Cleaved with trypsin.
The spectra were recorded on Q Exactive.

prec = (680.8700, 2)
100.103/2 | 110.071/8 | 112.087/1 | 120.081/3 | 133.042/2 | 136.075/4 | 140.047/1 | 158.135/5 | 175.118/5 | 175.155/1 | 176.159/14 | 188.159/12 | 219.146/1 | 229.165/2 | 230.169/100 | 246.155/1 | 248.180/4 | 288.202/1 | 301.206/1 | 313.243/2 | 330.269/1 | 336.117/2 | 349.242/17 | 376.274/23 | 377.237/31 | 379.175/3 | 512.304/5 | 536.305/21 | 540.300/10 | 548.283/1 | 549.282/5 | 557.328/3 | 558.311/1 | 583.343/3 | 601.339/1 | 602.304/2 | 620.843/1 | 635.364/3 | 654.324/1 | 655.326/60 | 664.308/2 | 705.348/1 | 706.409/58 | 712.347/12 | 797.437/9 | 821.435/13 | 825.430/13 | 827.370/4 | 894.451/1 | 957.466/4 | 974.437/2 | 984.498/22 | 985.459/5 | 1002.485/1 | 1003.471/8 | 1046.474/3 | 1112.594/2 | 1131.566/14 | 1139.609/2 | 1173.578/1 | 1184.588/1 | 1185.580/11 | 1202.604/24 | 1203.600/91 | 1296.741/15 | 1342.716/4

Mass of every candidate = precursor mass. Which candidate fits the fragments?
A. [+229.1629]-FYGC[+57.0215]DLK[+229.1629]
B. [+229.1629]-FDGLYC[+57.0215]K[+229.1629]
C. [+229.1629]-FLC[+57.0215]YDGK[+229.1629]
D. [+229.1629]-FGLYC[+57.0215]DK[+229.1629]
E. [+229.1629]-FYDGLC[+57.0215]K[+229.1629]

Choice E ([+229.1629]-FYDGLC[+57.0215]K[+229.1629]).

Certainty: 0.99
Peak identities: 120.081 is Imm-F; 133.042 is Imm-C(cam); 136.075 is Imm-Y; 230.169 is cleaved tag; 336.117 is internal YDG; 349.242 is a1; 376.274 is y1; 377.237 is b1; 512.304 is a2; 536.305 is y2; 540.300 is b2; 655.326 is b3; 706.409 is y4; 712.347 is b4; 797.437 is a5; 821.435 is y5; 825.430 is b5; 957.466 is a6; 984.498 is y6; 985.459 is b6